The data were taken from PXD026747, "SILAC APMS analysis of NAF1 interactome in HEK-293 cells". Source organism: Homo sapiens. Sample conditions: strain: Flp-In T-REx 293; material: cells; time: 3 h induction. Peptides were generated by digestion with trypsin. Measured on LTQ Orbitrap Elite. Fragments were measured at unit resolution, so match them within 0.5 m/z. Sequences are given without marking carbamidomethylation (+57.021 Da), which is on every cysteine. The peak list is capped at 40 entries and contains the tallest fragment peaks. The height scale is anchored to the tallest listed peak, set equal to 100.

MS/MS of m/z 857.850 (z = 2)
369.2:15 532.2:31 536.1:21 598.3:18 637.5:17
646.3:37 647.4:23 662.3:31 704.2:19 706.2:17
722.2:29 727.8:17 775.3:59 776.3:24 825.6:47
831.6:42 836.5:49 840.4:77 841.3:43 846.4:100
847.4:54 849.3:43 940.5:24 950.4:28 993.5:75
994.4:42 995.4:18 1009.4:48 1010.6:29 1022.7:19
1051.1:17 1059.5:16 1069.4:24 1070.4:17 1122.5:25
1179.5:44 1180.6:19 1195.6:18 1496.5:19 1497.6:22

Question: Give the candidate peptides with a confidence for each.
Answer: AM[+15.9949]DSDWFAENYMGR[+6.0201] (99%)

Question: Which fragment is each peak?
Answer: 369.2 y3 +MGR[+6.0201], 532.2 y4 +Y, 646.3 y5 +N, 775.3 y6 +E, 846.4 y7 +A, 993.5 y8 +F, 1179.5 y9 +W, 1496.5 y12 +DSD, 536.1 b5, 722.2 b6 +W, 1069.4 b9 +FAE, 704.2 b6-H2O, 849.3 parent-H2O²⁺, 776.3 y6 isotope, 847.4 y7 isotope, 994.4 y8 isotope, 1070.4 b9 isotope, 1180.6 y9 isotope